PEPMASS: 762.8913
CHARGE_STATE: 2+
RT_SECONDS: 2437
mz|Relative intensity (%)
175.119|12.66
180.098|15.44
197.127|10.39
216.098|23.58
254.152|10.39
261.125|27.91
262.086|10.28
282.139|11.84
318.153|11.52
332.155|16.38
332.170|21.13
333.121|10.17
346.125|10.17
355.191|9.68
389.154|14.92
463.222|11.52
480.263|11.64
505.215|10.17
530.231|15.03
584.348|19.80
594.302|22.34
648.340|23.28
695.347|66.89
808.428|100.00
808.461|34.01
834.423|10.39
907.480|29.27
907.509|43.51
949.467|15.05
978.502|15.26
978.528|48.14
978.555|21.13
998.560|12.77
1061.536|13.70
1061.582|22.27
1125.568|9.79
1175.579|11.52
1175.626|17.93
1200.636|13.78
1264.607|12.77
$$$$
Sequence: LATNM[Oxidation]AVITNFSAR
ID confidence: 99%
Mods: oxidation on M5
Elemental formula: C65H109N19O21S
Explained intensity: 48%
Backbone bonds with an ion: 8 of 13
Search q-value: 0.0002
Neutral mass: 1523.768 Da
Residues the ladder does not order: L1-N4, F11-A13
Ion assignments: 175.119 = y1 | 216.098 = internal TN | 262.086 = internal NM[Oxidation] | 333.121 = internal NM[Oxidation]A | 463.222 = y4-NH3 | 480.263 = y4 | 530.231 = b5-NH3 | 594.302 = y5 | 695.347 = y6 | 808.428 = y7 | 907.509 = y8 | 978.528 = y9 | 1125.568 = y10 | 1175.579 = b11-NH3

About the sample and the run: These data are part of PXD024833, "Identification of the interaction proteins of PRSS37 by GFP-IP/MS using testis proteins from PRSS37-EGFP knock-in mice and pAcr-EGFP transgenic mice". The sample material stems from Mus musculus. Sample details: material: testis; genotype: pAcr-EGFP transgenic; extract: anti-GFP immunoprecipitation. The proteins underwent trypsin digestion. Data were collected on TripleTOF 5600.